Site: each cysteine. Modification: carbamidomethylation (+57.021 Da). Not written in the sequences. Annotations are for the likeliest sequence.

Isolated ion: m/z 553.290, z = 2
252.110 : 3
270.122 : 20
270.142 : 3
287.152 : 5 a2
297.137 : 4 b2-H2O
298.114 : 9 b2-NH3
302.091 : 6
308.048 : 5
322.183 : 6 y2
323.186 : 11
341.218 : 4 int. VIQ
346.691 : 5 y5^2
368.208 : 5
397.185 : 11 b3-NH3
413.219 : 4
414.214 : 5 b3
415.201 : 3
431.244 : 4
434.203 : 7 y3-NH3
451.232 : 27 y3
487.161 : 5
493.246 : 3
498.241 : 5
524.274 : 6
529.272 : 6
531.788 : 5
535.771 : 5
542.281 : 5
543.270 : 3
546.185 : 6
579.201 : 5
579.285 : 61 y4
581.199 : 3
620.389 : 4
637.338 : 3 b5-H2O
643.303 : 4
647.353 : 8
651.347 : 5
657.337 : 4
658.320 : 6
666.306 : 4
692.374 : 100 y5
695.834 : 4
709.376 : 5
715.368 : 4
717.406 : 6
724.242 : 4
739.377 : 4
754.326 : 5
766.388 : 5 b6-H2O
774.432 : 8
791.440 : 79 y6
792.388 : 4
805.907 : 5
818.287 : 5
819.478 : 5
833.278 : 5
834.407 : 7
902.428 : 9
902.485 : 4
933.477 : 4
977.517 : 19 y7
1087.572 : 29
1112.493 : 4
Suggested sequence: QWVIQEFR
Assignment confidence: very strong
PTMs: none; Share of listed intensity explained: 56%; Bonds covered: 6 of 7; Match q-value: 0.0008; From protein: Protein farnesyltransferase/geranylgeranyltransferase type-1 subunit alpha (Fnta, Q61239); Position in protein: 207-214; Observed mass: 1104.565 Da; Order not shown by the fragments: F7-R8

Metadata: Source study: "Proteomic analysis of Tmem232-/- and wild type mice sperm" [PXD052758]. Sampled organism(s): Mus musculus. The sample: material: sperm from caudal epididymis; time: 8 weeks old; multiplexed genotypes: Tmem232 knockout and wild type. Peptides were produced with trypsin as the protease. Measured on timsTOF Pro. The software merged each recognised isotope cluster into one peak at charge 1.